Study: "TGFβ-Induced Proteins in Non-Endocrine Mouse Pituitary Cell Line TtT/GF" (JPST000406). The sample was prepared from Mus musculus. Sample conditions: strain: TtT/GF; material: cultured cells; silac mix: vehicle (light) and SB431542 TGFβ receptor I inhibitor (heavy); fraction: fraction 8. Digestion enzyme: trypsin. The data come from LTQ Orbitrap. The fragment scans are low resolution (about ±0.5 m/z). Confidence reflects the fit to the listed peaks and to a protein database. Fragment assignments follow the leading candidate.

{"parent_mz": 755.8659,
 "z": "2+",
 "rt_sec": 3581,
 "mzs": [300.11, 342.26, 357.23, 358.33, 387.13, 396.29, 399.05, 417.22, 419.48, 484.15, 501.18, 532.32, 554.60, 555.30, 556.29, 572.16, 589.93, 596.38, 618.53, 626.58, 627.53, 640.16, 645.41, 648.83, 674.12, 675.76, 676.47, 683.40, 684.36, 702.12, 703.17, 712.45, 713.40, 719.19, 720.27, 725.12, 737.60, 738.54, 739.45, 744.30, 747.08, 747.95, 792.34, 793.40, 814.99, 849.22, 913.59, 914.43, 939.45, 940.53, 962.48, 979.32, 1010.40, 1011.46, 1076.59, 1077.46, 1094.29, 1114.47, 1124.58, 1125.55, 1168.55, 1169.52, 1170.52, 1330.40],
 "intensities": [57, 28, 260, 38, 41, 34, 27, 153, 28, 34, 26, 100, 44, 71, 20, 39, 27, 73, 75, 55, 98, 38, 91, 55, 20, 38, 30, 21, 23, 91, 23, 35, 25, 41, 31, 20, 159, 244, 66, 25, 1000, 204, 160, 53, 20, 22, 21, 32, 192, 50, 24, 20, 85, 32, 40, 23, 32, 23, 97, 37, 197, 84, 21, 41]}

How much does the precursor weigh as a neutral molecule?
In daltons, 1509.717, from (m/z − 1.00728) × 2.

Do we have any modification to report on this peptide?
Yes - carbamidomethylation on C1 and a heavy SILAC label on R12.

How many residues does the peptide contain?
Its length is 12 residues.

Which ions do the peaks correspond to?
417.22 y3
532.32 y4
645.41 y5
792.34 y6
939.45 y7
1010.40 y8
1124.58 y9
627.53 y10++
387.13 b3
501.18 b4
572.16 b5
719.19 b6
979.32 b8
1094.29 b9
484.15 b4-NH3
555.30 b5-NH3
702.12 b6-NH3
849.22 b7-NH3
962.48 b8-NH3
747.08 precursor-H2O++
556.29 b5-NH3 13C
703.17 b6-NH3 13C
793.40 y6 13C
940.53 y7 13C
1011.46 y8 13C
1125.55 y9 13C

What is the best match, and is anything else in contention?
C(+57.02)PENAFFLDHVR(+6.02) (confidence 0.99)

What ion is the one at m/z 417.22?
m/z 417.22: y3, the last 3 residues (HVR), charge 1+.

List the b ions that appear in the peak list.
b3, b4, b5, b6, b8 and b9.

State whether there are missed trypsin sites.
Zero missed sites.

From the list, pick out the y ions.
y3, y4, y5, y6, y7, y8, y9 and y10.